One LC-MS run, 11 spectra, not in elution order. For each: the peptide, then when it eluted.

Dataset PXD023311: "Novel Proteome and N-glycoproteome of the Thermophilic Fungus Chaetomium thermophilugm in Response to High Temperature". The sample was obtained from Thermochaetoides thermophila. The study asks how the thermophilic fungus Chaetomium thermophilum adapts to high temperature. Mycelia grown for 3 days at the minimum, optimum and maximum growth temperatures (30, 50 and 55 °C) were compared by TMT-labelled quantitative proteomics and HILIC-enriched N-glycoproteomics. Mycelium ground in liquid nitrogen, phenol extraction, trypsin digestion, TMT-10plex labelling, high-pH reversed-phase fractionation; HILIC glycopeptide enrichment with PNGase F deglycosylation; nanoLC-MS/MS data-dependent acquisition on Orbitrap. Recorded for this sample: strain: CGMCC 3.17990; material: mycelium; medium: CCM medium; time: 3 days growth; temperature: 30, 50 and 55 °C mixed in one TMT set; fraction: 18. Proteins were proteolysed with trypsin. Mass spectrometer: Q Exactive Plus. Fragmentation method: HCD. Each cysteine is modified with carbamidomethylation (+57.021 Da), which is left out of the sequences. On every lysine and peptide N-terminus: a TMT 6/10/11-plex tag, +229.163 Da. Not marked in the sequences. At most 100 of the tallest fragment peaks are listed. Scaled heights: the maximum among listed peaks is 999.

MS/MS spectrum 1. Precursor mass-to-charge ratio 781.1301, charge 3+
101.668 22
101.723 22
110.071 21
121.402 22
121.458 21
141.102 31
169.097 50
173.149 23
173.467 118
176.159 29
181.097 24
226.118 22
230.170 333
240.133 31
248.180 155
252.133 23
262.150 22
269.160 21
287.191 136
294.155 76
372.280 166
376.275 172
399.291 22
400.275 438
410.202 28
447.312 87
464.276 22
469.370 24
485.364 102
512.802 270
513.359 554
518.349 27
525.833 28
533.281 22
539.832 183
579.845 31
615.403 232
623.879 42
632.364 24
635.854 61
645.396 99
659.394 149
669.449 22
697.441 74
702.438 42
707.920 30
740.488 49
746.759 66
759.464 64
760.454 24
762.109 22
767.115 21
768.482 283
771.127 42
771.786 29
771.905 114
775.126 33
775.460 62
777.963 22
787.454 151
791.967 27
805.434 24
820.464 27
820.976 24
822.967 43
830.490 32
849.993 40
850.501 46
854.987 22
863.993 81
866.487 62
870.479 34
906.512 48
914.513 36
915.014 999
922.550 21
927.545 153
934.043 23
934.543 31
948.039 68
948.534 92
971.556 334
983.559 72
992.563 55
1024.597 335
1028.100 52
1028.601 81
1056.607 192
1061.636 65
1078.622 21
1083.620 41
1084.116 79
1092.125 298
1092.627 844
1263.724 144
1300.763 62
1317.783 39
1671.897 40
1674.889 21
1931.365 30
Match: GILPSAPGRPAAPPAGSPAAK
Confidence: very high
Lower-ranked matches: nothing close
Annotated peaks:
y18(2+) 915.014
b3 513.359
b2 400.275
y9 1024.597
y19(2+) 971.556
whole tag 230.170
b6 768.482
y9(2+) 512.802
y4 615.403
b9(2+) 539.832
y1 376.275
a2 372.280
y8 927.545
y15(2+) 787.454
b12(2+) 659.394
y12 1263.724
b1 287.191
a3 485.364
b19(2+) iso1 948.534
y2 447.312
b17(2+) 863.993
y20(2+) iso1 1028.601
b5 697.441
b20(2+) 983.559
b19(2+) 948.039
b9-NH3 1061.636
parent-NH3(3+) 775.460
y17(2+) 866.487
b12-NH3 1300.763
y20(2+) 1028.100
AP internal 169.097
a6 740.488
y16(2+) 822.967
y5 702.438
b11(2+) 623.879
b12 1317.783
parent-H2O(3+) 775.126
y7 830.490
b10-NH3(2+) 579.845
AP-CO internal 141.102
PAA internal 240.133
b13(2+) 707.920
PSAPG internal 410.202
b15(2+) 791.967
y3 518.349
y12(2+) 632.364
y8(2+) 464.276
a5 669.449
APG internal 226.118
b17-H2O(2+) 854.987
b8 922.550
Recorded at 17.1 min

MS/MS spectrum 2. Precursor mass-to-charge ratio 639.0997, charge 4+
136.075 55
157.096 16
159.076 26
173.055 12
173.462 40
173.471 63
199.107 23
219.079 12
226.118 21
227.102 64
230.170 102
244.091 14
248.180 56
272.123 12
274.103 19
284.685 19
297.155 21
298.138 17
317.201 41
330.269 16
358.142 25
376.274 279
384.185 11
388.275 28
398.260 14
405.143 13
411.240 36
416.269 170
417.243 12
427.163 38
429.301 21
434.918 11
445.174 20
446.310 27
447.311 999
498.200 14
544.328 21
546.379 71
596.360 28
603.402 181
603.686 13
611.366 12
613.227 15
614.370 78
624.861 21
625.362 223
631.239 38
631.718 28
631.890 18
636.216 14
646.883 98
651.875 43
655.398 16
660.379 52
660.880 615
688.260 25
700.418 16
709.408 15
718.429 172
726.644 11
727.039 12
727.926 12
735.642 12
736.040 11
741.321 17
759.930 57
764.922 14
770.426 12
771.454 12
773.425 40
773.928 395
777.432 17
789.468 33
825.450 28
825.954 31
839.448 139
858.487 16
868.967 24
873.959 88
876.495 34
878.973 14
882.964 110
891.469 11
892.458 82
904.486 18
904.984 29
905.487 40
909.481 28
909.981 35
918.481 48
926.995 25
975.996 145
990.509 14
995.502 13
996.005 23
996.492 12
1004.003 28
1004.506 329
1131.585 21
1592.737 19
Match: SVPTYDKAPEMSADGVAK
Confidence: very high
Lower-ranked matches: nothing close
Annotated peaks:
y2 447.311
b8(2+) 660.880
b10(2+) 773.928
b15(2+) 1004.506
y1 376.274
b7(2+) 625.362
y4 603.402
y5 718.429
b2 416.269
b14(2+) 975.996
b11(2+) 839.448
b12(2+) 882.964
whole tag 230.170
b12-H2O(2+) 873.959
b6 892.458
b4 614.370
y3 546.379
PE internal 227.102
immonium Y 136.075
b13(2+) 918.481
b8-H2O(2+) 651.875
b1 317.201
PTYDKA internal 905.487
PEMSAD internal 631.239
b13-H2O(2+) iso1 909.981
y7 876.495
y6 789.468
b13-H2O(2+) 909.481
b4-H2O 596.360
a2 388.275
SA internal 159.076
PEM internal 358.142
b15-H2O(2+) iso1 996.005
PT internal 199.107
y2-H2O 429.301
DKA internal 544.328
PEMS internal 445.174
SAD internal 274.103
APE internal 298.138
b5 777.432
y5-H2O 700.418
GV internal 157.096
y7-H2O 858.487
KAPE internal 655.398
b9(2+) 709.408
b2-H2O 398.260
ADG internal 244.091
b10-H2O(2+) 764.922
y8-NH3 990.509
b15-H2O(2+) 995.502
MSAD internal 405.143
DGV internal 272.123
y6-H2O 771.454
MS internal 219.079
DG internal 173.055
Recorded at 18.6 min

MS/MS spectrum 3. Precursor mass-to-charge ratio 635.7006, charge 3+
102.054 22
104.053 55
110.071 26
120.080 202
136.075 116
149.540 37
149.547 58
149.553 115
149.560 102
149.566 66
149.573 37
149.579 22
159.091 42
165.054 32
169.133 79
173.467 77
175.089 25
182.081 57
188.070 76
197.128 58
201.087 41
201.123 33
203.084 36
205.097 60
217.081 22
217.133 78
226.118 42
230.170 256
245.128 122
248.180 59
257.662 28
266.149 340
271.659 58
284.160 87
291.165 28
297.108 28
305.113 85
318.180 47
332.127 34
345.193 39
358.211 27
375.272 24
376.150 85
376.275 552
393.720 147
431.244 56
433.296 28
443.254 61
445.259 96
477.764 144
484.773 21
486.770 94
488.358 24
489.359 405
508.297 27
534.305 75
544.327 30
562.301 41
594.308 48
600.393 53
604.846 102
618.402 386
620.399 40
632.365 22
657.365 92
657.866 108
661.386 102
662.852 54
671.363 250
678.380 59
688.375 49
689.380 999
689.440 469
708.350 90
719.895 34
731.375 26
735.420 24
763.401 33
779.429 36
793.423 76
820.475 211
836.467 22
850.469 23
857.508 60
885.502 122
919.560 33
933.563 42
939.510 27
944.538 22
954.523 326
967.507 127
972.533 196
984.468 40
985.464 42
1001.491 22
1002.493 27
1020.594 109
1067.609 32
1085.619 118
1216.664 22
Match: QSPFPVSLMAEIK
Confidence: very high
Lower-ranked matches: nothing close
Annotated peaks:
b4 689.380
y1 376.275
y4 689.440
y2 489.359
y3 618.402
PVS-H2O internal 266.149
b7-H2O 954.523
whole tag 230.170
b4-H2O 671.363
y5 820.475
immonium F 120.080
b7 972.533
PF internal 245.128
b6 885.502
b8 1085.619
y7 1020.594
a4 661.386
b2 445.259
PVS internal 284.160
PV-CO internal 169.133
PF-CO internal 217.133
a6 857.508
PV internal 197.128
immonium M 104.053
y3-H2O 600.393
y6 933.563
AE internal 201.087
MA internal 203.084
MAE internal 332.127
SL internal 201.123
b8-H2O 1067.609
MA-CO internal 175.089
immonium E 102.054
b9 1216.664
a7 944.538
Recorded at 33.4 min

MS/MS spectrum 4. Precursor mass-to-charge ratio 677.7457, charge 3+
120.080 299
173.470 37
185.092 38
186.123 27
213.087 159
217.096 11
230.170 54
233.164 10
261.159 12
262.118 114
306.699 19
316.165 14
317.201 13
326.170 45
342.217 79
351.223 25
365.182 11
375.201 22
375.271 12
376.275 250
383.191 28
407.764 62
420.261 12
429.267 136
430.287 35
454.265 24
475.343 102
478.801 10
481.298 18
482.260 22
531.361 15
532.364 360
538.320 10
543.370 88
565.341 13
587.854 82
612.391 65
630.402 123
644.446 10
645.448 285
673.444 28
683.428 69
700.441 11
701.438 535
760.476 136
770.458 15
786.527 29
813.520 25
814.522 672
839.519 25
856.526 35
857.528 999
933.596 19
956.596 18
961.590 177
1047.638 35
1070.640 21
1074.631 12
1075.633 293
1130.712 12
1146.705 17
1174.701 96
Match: SLLSALFNVPDLGVK
Confidence: very high
Lower-ranked matches: nothing close
Annotated peaks:
y6 857.528
b6 814.522
b5 701.438
y3 532.364
immonium F 120.080
b8 1075.633
y4 645.448
y1 376.275
b7 961.590
PD internal 213.087
y5 760.476
y6(2+) 429.267
b4 630.402
FN internal 262.118
y2 475.343
b9 1174.701
b3 543.370
b5-H2O 683.428
b4-H2O 612.391
whole tag 230.170
PDL internal 326.170
PD-CO internal 185.092
b2 430.287
a8 1047.638
a6 786.527
a5 673.444
PDLG internal 383.191
y6-H2O 839.519
LFN internal 375.201
PDLGV internal 482.260
y8 1070.640
a7 933.596
y7 956.596
a9 1146.705
b1 317.201
LF internal 261.159
y6-H2O(2+) 420.261
y7(2+) 478.801
LF-CO internal 233.164
Recorded at 36.6 min

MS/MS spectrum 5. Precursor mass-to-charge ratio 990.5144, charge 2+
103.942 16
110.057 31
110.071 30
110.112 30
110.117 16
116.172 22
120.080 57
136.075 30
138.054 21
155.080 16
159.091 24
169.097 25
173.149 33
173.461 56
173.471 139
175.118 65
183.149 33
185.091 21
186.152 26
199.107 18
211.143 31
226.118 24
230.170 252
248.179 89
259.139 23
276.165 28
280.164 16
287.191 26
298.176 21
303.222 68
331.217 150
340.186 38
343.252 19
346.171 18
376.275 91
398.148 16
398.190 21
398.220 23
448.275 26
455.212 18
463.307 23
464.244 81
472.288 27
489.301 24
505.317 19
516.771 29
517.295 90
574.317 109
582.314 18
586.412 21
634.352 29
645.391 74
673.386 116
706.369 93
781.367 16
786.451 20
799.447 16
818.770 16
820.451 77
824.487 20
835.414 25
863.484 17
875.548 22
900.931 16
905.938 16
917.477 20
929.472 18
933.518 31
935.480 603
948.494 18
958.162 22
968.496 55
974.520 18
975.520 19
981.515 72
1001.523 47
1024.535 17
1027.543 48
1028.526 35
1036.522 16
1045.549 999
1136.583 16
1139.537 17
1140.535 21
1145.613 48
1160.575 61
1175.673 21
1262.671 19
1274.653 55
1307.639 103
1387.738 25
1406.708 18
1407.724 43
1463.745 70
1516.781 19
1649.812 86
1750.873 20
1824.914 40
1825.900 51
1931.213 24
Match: TWGVFDPLELETSTR
Confidence: very high
Lower-ranked matches: nothing close
Annotated peaks:
y9 1045.549
b6 935.480
whole tag 230.170
b1 331.217
b4 673.386
b3 574.317
y11 1307.639
y6 706.369
b2 517.295
y14 1649.812
y4 464.244
b5 820.451
a4 645.391
parent-H2O(2+) 981.515
y13 1463.745
a1 303.222
y1 175.118
y10 1160.575
immonium F 120.080
b9 1274.653
b8 1145.613
y9-H2O 1027.543
PLE internal 340.186
y9-NH3 1028.526
PL-CO internal 183.149
PL internal 211.143
y2 276.165
b10 1387.738
y7 835.414
a2 489.301
immonium W 159.091
y2-NH3 259.139
b6-H2O 917.477
b11 1516.781
y3-NH3 346.171
y12 1406.708
DPLE internal 455.212
y8 948.494
PLELE internal 582.314
Recorded at 33.8 min

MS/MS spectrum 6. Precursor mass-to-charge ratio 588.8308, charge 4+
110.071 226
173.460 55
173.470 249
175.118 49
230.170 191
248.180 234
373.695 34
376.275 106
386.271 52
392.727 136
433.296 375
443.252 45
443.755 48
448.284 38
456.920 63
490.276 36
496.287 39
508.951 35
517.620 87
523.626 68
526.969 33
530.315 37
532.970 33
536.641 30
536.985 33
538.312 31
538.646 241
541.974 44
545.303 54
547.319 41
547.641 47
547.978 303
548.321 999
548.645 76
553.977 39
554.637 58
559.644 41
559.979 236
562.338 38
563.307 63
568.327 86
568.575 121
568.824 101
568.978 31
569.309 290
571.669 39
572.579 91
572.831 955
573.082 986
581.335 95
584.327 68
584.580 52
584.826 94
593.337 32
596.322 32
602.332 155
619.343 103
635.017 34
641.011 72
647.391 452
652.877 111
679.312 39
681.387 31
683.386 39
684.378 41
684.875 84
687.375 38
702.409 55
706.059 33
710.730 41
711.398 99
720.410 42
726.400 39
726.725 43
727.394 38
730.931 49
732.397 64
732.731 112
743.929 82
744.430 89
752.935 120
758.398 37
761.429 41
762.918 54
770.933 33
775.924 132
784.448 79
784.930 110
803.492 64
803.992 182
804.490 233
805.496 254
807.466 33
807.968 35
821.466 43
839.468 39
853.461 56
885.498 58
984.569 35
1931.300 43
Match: RPM[Oxidation]DKHEVTHVDGK
Confidence: very high
Lower-ranked matches: nothing close
Annotated peaks:
y3 548.321
parent-CH4SO(4+) iso1 573.082
parent-CH4SO(4+) 572.831
y4 647.391
y2 433.296
b10(3+) 569.309
immonium H 110.071
whole tag 230.170
b11(3+) 602.332
y5(2+) 392.727
b9-H2O(2+) 775.924
b9(2+) 784.930
y1 376.275
parent-NH3(4+) iso1 584.826
b7(2+) 684.875
y5 784.448
b9(3+) 523.626
parent-H2O(4+) 584.327
b7(3+) 456.920
y6 885.498
b10(2+) 853.461
parent-NH3(4+) 584.580
b1 386.271
y6(2+) iso1 443.755
y6(2+) 443.252
y3-H2O 530.315
y7 984.569
b4-CH4SO 681.387
y10(3+) 536.641
Recorded at 7.5 min

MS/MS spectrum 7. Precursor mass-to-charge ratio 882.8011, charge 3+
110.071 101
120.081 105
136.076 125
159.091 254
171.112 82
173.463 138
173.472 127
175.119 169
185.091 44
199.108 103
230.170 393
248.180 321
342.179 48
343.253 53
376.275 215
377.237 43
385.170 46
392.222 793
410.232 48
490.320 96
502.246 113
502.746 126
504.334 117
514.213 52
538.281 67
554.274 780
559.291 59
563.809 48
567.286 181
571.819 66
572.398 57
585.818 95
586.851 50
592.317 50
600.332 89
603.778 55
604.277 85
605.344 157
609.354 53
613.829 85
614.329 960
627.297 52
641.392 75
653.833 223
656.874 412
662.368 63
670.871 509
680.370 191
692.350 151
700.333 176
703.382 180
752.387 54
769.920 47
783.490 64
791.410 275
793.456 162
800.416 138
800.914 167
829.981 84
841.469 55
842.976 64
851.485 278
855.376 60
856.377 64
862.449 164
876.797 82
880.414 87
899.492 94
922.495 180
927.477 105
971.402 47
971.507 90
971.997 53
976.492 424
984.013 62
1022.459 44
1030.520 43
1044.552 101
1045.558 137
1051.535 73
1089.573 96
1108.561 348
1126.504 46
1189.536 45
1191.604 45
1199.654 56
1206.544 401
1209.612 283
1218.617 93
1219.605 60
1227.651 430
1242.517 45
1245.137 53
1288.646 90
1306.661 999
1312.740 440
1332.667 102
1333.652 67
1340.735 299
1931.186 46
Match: TRPLEEGGTGIPTGEELLSAYAR
Confidence: very high
Lower-ranked matches: nothing close
Annotated peaks:
y12 1306.661
b10(2+) 614.329
b11(2+) 670.871
a11 1312.740
b10 1227.651
whole tag 230.170
y10 1108.561
b11 1340.735
y11 1209.612
y12(2+) 653.833
y6 680.370
y5 567.286
y8 922.495
y1 175.119
y7 793.456
immonium Y 136.076
b16(2+) 927.477
b9(2+) 585.818
y12-H2O 1288.646
parent-H2O(3+) 876.797
y9 1051.535
b17(2+) 984.013
a10 1199.654
PTGEE internal 514.213
PTGEEL internal 627.297
b13(2+) 769.920
PTGE internal 385.170
y11-H2O 1191.604
Recorded at 27.3 min

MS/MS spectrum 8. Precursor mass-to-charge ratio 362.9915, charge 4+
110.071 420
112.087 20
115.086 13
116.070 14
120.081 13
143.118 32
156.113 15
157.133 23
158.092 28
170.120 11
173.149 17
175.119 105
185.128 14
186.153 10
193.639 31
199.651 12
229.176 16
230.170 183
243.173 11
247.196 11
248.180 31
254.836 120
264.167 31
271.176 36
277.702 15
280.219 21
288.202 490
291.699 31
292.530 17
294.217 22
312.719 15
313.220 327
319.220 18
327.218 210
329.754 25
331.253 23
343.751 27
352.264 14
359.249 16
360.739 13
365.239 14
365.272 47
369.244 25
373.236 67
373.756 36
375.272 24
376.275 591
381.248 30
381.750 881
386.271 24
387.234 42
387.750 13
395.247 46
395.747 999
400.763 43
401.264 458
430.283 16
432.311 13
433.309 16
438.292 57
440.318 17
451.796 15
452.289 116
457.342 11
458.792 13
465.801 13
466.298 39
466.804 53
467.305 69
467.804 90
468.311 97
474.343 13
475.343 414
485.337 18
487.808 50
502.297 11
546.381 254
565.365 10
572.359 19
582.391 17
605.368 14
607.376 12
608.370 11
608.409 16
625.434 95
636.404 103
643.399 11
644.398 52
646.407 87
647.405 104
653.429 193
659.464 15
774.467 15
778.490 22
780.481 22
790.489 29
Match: RVPAHLAVK
Confidence: very high
Lower-ranked matches: nothing close
Annotated peaks:
b5(2+) 395.747
y1 376.275
immonium H 110.071
y2 475.343
y3 546.381
b4(2+) 327.218
b4 653.429
whole tag 230.170
b6(2+) 452.289
b4-NH3 636.404
b2-NH3 468.311
a4 625.434
b7(2+) 487.808
b5-NH3(2+) 387.234
b3(2+) 291.699
b1(2+) 193.639
b5(3+) 264.167
b5 790.489
b1 386.271
LA-CO internal 157.133
immonium R-NH3 112.087
b2 485.337
b3 582.391
y1-NH3 359.249
y4 659.464
LA internal 185.128
b2(2+) 243.173
a2 457.342
b3-NH3 565.365
Recorded at 11.3 min

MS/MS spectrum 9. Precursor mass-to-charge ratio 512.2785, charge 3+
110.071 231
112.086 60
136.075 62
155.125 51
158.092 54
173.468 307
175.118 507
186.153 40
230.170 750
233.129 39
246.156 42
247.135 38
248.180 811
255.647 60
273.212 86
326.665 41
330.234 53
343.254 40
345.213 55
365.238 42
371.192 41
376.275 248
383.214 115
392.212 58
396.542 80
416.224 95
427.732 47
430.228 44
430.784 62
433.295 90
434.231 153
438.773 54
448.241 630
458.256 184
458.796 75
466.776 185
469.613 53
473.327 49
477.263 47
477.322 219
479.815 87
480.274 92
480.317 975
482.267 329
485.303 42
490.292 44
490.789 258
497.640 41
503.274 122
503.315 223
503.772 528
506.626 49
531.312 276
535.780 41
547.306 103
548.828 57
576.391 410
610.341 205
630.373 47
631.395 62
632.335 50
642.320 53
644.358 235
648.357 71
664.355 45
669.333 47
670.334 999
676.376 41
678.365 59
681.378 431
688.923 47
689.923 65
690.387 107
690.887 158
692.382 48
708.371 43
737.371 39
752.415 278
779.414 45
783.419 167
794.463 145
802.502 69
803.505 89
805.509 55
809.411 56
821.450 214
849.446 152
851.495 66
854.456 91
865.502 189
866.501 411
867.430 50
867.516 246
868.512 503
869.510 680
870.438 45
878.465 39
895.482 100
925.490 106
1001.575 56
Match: GNGPDLAAVQHAR
Confidence: very high
Lower-ranked matches: nothing close
Annotated peaks:
b5 670.334
whole tag 230.170
y1 175.118
y6 681.378
y7 752.415
immonium H 110.071
y5 610.341
y8 865.502
b3 458.256
b6 783.419
y3 383.214
b8 925.490
b7 854.456
immonium R-NH3 112.086
y1-NH3 158.092
y6-NH3 664.355
y2 246.156
DLAA internal 371.192
Recorded at 12.0 min

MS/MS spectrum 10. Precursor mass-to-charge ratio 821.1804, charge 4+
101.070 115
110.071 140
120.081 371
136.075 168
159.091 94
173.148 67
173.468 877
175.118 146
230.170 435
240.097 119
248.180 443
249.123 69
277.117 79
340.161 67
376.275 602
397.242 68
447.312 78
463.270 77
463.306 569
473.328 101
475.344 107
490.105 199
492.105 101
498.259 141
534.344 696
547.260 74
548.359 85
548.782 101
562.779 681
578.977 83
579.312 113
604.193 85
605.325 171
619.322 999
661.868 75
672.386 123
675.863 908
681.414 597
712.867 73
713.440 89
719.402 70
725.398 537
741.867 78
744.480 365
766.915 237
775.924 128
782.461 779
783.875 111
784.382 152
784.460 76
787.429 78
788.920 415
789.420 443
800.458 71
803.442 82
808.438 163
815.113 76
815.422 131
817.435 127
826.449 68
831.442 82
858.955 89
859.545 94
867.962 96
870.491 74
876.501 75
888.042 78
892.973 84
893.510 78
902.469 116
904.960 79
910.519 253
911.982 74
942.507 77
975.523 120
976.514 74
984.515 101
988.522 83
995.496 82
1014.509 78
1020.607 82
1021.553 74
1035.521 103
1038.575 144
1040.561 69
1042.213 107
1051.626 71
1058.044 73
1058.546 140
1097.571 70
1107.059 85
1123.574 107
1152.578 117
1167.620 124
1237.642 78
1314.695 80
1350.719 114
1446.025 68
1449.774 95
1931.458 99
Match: TQNVHGEEIIVTTTSQFEQQTFASK
Confidence: very high
Lower-ranked matches: nothing close
Annotated peaks:
b9(2+) 619.322
b10(2+) 675.863
y5 782.461
y3 534.344
b8(2+) 562.779
y1 376.275
y4 681.414
y2 463.306
b11(2+) 725.398
whole tag 230.170
immonium F 120.081
y6 910.519
b12-H2O(2+) 766.915
y7 1038.575
b7(2+) 498.259
immonium H 110.071
b17(2+) iso1 1058.546
b12(2+) 775.924
b13-H2O(2+) 817.435
y8 1167.620
b4 672.386
immonium Q 101.070
b10 1350.719
b16(2+) 984.515
b14-H2O(2+) 867.962
b11 1449.774
y9 1314.695
FE internal 277.117
b9 1237.642
y7-NH3 1021.553
b17(2+) 1058.044
y10-H2O(2+) 712.867
TF internal 249.123
b13(2+) 826.449
Recorded at 27.8 min

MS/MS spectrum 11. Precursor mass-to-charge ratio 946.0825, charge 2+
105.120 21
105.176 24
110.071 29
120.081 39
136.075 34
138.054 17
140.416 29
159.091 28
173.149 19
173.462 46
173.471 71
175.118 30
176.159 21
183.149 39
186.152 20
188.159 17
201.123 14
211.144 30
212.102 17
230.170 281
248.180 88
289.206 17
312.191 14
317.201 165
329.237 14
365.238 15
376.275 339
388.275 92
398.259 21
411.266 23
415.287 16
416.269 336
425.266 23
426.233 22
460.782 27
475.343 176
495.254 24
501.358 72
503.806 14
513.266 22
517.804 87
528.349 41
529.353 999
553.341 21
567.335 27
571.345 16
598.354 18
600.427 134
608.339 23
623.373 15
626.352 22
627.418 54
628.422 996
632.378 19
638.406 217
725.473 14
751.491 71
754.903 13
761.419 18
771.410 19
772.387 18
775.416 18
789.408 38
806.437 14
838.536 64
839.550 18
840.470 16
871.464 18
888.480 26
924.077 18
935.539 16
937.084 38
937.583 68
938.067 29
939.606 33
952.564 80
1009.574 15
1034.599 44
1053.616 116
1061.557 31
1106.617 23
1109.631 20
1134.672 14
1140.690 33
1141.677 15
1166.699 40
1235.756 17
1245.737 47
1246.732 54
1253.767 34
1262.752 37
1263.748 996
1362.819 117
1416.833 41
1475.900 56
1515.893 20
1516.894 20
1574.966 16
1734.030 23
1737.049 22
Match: SVLVPLTNSLYVK
Confidence: very high
Lower-ranked matches: nothing close
Annotated peaks:
b3 529.353
b4 628.422
y9 1263.748
y1 376.275
b2 416.269
whole tag 230.170
y3 638.406
y2 475.343
b1 317.201
a4 600.427
y10 1362.819
y7 1053.616
a2 388.275
y6 952.564
a3 501.358
y4 751.491
parent-H2O(2+) iso1 937.583
y11 1475.900
y9-NH3 1246.732
y9-H2O 1245.737
b11 1416.833
y8 1166.699
PL-CO internal 183.149
parent-H2O(2+) 937.084
b10 1253.767
immonium Y 136.075
b9 1140.690
b7 939.606
PL internal 211.144
PLTNSL internal 626.352
PLTNS internal 513.266
PLTN internal 426.233
b2-H2O 398.259
b12 iso1 1516.894
b12 1515.893
y9(2+) 632.378
b10-H2O 1235.756
a1 289.206
y12 1574.966
y6-NH3 935.539
y9-H2O(2+) 623.373
b5 725.473
PLT internal 312.191
SL internal 201.123
Recorded at 31.4 min